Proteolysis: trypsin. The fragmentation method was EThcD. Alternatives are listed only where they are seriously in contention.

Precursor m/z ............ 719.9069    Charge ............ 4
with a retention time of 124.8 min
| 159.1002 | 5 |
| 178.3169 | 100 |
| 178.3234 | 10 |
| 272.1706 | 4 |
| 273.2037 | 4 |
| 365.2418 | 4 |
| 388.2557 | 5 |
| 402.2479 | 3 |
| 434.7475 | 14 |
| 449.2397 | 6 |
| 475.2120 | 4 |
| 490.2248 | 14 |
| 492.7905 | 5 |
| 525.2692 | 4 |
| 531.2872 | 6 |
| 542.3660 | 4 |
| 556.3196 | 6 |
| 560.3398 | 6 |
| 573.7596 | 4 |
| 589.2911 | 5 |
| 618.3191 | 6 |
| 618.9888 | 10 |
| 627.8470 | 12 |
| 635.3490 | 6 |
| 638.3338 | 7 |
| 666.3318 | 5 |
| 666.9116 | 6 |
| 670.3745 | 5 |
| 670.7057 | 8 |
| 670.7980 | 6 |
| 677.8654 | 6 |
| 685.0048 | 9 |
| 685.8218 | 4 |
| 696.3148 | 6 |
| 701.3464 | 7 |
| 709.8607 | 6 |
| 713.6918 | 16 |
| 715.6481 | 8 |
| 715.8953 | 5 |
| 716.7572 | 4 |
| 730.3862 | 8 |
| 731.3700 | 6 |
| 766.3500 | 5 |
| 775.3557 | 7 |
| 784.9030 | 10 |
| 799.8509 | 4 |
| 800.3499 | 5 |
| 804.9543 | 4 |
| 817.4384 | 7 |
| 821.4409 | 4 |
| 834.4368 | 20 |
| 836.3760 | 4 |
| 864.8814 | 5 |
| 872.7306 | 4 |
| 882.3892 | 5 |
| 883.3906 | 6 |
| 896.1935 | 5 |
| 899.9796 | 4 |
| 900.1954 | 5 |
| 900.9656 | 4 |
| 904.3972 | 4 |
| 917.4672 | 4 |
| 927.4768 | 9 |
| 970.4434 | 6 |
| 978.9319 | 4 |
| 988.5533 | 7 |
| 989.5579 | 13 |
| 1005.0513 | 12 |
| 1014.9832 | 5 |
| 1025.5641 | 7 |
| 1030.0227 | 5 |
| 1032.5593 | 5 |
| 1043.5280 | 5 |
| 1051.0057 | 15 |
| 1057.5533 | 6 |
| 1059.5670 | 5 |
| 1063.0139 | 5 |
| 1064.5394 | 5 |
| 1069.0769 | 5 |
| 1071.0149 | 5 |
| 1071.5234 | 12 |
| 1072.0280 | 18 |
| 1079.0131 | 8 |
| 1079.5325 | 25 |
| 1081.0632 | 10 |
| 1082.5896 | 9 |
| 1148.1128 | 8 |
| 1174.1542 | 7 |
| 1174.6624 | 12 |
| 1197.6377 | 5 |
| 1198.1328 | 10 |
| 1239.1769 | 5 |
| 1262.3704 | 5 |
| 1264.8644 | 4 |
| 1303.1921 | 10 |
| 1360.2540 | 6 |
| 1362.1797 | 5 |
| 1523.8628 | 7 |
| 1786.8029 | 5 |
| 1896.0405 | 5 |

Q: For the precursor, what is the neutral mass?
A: Neutral mass: 2875.598 Da; formula: (m/z − 1.00728) × 4.

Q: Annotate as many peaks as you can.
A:
159.1002: z1+
273.2037: c2+
402.2479: c3+
434.7475: b8++
492.7905: z8++
531.2872: c4+
635.3490: y11++
670.3745: y18+++
670.7057: y18+++ 13C
677.8654: z12++
715.6481: p-NH3++++
715.8953: p-NH3++++ 13C
899.9796: y16++
1005.0513: y18++
1025.5641: c19++
1032.5593: z19++
1069.0769: y20++
1082.5896: c20++
1174.1542: z22++
1174.6624: z22++ 13C
1197.6377: c22++
1198.1328: c22++ 13C
1303.1921: z24++
1360.2540: c25++
1523.8628: c14+
1896.0405: z17+

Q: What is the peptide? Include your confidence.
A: RVEELIGAPIDIISTGPDRNETIVLR
Assignment confidence: fairly confident

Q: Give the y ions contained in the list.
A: y11, y16, y18 and y20.

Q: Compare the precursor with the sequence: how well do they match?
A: +7.6 ppm, based on a calculated m/z of 719.9015.